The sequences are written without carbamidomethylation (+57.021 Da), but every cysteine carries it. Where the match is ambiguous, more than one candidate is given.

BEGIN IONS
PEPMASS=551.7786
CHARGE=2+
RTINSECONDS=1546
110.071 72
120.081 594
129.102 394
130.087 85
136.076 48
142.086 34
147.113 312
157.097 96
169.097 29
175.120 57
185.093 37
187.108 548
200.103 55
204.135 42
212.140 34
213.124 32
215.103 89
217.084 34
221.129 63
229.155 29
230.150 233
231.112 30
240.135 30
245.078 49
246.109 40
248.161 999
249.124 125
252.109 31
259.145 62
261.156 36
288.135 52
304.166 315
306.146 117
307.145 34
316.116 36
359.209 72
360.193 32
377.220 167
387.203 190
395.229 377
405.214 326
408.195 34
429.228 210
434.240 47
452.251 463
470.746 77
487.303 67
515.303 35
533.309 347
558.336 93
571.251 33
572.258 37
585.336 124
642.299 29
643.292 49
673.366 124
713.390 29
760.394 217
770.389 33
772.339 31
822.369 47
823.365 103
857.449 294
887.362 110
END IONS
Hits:
  SGTPSDAAIQR (0.90)
Precursor mass error: +1.1 ppm | Cleavages seen: 6 of 10 | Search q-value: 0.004 | Species: Danio rerio
Annotated peaks:
175.120 y1
246.109 b3
429.228 y8(2+)
470.746 y9-18(2+)
487.303 y4
558.336 y5
673.366 y6
760.394 y7
857.449 y8

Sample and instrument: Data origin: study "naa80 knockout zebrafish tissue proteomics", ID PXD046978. Sample from Danio rerio. Zebrafish carrying CRISPR knockout alleles of naa80, the actin N-terminal acetyltransferase, were used to test whether Naa80 acetylates actins in vivo. Skeletal muscle, heart and gut from wild-type, heterozygous and homozygous (two allele) adult fish were analysed by shotgun proteomics to read actin N-terminal acetylation status. Sample conditions: material: gut; genotype: wild type. The digestion used trypsin. Fragmentation was carried out by HCD, with Orbitrap Exploris 480 as the instrument.